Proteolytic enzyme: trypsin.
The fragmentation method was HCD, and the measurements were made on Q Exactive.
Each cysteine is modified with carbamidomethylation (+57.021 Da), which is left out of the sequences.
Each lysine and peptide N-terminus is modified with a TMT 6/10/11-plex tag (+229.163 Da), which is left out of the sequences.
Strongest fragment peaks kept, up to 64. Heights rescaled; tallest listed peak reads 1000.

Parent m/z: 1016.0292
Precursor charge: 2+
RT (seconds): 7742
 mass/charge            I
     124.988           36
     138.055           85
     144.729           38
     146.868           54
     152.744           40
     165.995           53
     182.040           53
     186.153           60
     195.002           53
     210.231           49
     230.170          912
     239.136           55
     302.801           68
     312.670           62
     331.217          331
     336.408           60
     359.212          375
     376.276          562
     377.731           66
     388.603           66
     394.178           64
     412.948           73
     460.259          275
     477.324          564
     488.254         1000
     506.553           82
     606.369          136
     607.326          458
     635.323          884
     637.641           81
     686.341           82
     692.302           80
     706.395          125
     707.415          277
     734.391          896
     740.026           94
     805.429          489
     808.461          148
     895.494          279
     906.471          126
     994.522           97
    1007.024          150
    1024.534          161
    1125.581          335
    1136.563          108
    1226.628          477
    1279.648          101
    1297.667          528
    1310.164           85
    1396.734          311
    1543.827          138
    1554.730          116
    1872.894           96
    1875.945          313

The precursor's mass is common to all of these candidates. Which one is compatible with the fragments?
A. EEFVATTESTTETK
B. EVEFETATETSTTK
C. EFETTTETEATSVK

EEFVATTESTTETK (A). Matched b and y ions stand at 19 for A, 8 for B and 4 for C.

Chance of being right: 0.99
Ion assignments: 376.276 y1; 477.324 y2; 606.369 y3; 707.415 y4; 808.461 y5; 895.494 y6; 1024.534 y7; 1125.581 y8; 1226.628 y9; 1297.667 y10; 1396.734 y11; 359.212 b1; 488.254 b2; 635.323 b3; 734.391 b4; 805.429 b5; 906.471 b6; 1136.563 b8; 1554.730 b12; 1279.648 y10-H2O; 331.217 a1; 460.259 a2; 607.326 a3; 706.395 a4; 1007.024 prec-H2O²⁺; 230.170 tag ion